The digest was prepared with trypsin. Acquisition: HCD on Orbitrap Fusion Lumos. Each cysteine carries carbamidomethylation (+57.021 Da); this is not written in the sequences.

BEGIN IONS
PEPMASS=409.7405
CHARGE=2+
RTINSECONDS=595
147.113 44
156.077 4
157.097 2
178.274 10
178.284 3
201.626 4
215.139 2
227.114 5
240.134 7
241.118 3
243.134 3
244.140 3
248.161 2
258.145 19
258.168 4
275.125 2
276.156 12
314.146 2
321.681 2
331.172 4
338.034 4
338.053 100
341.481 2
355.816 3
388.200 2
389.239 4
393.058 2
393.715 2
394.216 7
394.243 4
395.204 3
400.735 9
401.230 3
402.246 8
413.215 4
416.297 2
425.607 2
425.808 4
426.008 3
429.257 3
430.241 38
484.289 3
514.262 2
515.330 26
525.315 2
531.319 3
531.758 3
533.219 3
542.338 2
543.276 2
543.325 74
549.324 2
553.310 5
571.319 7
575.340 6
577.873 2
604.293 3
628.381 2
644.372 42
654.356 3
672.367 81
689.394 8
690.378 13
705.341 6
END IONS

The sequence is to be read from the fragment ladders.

Precursor at m/z 409.7405 and 2+, hence neutral mass 817.466 Da.

In the y series, reading runs from the C-terminus and begins at water plus a proton (19.018):
y1 147.113: +128.095 = K
y2 276.156: +129.043 = E
y3 389.239: +113.083 = L/I
y5 575.340: +186.101 = tentatively S + V, order unknown
Last y ion to MH+: 243.13 = tentatively D + K, or R + S, order unknown

b series (read from the N-terminus; start 1.007, a proton):
b2 244.140: +243.133 = tentatively D + K, or R + S, order unknown
b3 331.172: +87.032 = S
b4 430.241: +99.069 = V
b5 543.325: +113.084 = L/I
b6 672.367: +129.042 = E
From the last b ion to the whole peptide (MH+ - H2O): 128.10 = K

From these steps alone: [gap 243.133]SVLEK. I and L are not distinguished.

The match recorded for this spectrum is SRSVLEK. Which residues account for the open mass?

243.133 = SR (calculated 243.133)
The peptide's calculated mass is 817.466 Da.

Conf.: very strong, 98%
Fragment assignments: 147.113 is y1, 276.156 is y2, 389.239 is y3, 575.340 is y5, 244.140 is b2, 331.172 is b3, 430.241 is b4, 543.325 is b5, 672.367 is b6, 258.145 is y2-H2O, 227.114 is b2-NH3, 314.146 is b3-NH3, 413.215 is b4-NH3, 525.315 is b5-H2O, 654.356 is b6-H2O, 402.246 is a4, 515.330 is a5, 644.372 is a6, 400.735 is parent-H2O^2+, 401.230 is parent-NH3^2+, 215.139 is int LE-CO, 243.134 is int LE